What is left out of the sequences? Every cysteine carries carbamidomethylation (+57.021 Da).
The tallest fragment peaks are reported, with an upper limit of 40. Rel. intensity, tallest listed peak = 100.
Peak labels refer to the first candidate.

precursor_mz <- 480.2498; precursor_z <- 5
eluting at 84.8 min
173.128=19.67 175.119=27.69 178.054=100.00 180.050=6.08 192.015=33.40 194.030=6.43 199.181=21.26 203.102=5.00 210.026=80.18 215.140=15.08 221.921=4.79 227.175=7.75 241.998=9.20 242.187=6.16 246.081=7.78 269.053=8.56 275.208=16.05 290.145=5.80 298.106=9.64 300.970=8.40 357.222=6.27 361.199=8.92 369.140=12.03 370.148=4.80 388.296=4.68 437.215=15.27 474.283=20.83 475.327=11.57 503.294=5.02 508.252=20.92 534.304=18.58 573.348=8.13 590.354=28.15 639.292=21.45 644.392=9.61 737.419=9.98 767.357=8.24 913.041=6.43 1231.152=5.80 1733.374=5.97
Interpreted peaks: y(1) = 175.119 | y(2) = 290.145 | y(3) = 437.215 | y(4) = 508.252 | y(5) = 639.292 | y(6) = 767.357 | b(2) = 227.175 | a(2) = 199.181
Candidate sequences:
- IIETEKGIQRPPHMQMAFDR (0.90)
PTMs: none | Bond coverage: 7 of 19 | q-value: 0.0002 | Source protein: 50s ribosomal protein L17, putative (LtaPh_1601600, A0A640KIQ7) | Position in protein: 273-292 | Organism: Leishmania tarentolae | Measured neutral mass: 2396.213 Da | Order taken from the database: E3-M14

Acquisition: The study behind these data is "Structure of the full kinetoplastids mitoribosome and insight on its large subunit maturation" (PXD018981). Species listed for the study: Leishmania tarentolae and Trypanosoma cruzi cruzi. Peptides were produced with trypsin as the protease. Which instrument? Q Exactive.